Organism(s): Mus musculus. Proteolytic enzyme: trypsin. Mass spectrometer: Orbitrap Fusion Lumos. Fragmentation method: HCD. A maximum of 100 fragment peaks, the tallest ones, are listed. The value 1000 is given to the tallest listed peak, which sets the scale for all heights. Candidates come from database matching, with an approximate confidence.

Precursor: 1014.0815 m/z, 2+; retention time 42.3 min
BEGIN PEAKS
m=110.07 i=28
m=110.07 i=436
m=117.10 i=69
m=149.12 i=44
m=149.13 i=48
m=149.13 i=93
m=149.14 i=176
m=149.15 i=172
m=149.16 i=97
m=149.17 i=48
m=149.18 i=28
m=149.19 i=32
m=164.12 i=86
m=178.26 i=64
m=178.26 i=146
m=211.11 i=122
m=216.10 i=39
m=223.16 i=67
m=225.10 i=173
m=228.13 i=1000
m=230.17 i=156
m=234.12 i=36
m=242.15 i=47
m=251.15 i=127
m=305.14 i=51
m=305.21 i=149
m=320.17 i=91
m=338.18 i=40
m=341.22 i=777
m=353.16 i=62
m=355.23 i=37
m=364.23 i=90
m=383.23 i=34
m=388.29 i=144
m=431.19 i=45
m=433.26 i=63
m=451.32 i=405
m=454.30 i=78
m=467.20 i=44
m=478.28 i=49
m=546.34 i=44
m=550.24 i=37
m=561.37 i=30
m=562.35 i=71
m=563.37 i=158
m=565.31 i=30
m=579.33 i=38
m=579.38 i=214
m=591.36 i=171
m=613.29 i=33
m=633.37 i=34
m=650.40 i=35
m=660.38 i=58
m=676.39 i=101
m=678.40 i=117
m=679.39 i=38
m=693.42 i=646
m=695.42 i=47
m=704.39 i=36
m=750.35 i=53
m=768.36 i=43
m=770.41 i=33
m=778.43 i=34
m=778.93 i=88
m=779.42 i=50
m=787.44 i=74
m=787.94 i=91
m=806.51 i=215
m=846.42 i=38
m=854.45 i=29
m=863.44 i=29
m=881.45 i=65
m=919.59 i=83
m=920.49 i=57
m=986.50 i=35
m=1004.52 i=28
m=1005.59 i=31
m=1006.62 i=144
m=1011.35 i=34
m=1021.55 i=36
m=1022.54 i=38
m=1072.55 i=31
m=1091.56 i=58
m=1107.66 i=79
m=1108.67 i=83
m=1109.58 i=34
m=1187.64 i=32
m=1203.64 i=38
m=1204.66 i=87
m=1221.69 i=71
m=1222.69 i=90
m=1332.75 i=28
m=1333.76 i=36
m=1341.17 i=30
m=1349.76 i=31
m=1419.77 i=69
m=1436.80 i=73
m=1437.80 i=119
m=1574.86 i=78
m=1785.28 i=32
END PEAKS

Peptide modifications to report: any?
Yes. What should be reported: a TMTpro tag on K15.

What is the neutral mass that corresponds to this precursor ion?
2026.148 Da, from (m/z − 1.00728) × 2.

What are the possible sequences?
VQLLHSQNTSLINQK[TMTpro]
Chance of being right: 99%

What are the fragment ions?
mz,ion
451.32,y1
579.38,y2
693.42,y3
806.51,y4
919.59,y5
1006.62,y6
1107.66,y7
1349.76,y9
1436.80,y10
787.44,y11++
228.13,b2
341.22,b3
454.30,b4
591.36,b5
678.40,b6
920.49,b8
1021.55,b9
561.37,y2-H2O
562.35,y2-NH3
676.39,y3-NH3
1332.75,y9-NH3
1419.77,y10-NH3
778.43,y11-H2O++
211.11,b2-NH3
660.38,b6-H2O
1004.52,b9-NH3
1091.56,b10-NH3
1203.64,b11-H2O
563.37,a5
650.40,a6
216.10,internal-SQ
223.16,internal-LH-CO
225.10,internal-HS
242.15,internal-QL
251.15,internal-LH
320.17,internal-LHS-H2O
338.18,internal-LHS
353.16,internal-HSQ
355.23,internal-QLL
364.23,internal-LLH
431.19,internal-SQNT
467.20,internal-HSQN
110.07,immonium H
305.21,cleaved tag
787.94,y11++ isotope
1022.54,b9 isotope
1108.67,y7 isotope
1333.76,y9-NH3 isotope
1437.80,y10 isotope

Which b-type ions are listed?
b2, b3, b4, b5, b6, b8 and b9.

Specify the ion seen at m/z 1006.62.
The signal at m/z 1006.62 corresponds to y6, namely the last 6 residues (SLINQK), charge 1+.

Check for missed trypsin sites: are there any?
Missed sites: 0.

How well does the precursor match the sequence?
Taking 1014.0821 as the calculated m/z, the error equals -0.6 ppm.